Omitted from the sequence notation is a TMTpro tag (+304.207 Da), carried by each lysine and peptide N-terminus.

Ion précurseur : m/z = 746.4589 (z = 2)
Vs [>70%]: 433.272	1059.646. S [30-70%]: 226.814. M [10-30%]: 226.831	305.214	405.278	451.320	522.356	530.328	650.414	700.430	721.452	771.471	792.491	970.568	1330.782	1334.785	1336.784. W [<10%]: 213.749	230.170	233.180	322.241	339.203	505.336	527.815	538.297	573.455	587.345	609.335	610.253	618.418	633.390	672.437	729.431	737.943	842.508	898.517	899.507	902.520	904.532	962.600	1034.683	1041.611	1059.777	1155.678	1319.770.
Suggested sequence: QPGLAAQAK
How sure: firm
Formula: C54[13C]14H116N14[15N]4O18
Calculated monoisotopic mass: 1490.9066 Da
Share of listed intensity explained: 66%
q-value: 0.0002
Measured neutral mass: 1490.903 Da
Peak annotations: 305.214 is cleaved tag, 339.203 is internal-PGLA, 405.278 is a1, 433.272 is b1, 451.320 is y1, 505.336 is y2-NH3, 522.356 is y2, 530.328 is b2, 538.297 is internal-PGLAAQ, 587.345 is b3, 633.390 is y3-NH3, 650.414 is y3, 672.437 is a4, 700.430 is b4, 721.452 is y4, 737.943 is p-NH3^2, 771.471 is b5, 792.491 is y5, 842.508 is b6, 962.600 is y7, 970.568 is b7, 1041.611 is b8, 1059.646 is y8

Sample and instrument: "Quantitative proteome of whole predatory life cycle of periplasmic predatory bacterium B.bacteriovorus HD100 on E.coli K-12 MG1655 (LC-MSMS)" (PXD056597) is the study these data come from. Biological source: Bdellovibrio bacteriovorus HD100. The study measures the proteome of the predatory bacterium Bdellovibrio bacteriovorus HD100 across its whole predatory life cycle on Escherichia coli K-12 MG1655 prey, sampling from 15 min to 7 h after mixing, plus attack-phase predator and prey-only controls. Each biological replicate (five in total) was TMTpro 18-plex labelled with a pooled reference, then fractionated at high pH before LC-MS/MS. Recorded for this sample: strain: HD100 and K-12 MG1655; material: cell pellet; genotype: wild type; medium: Ca/HEPES buffer. Proteins were cut into peptides with trypsin. The measurements were made on Orbitrap Fusion Lumos.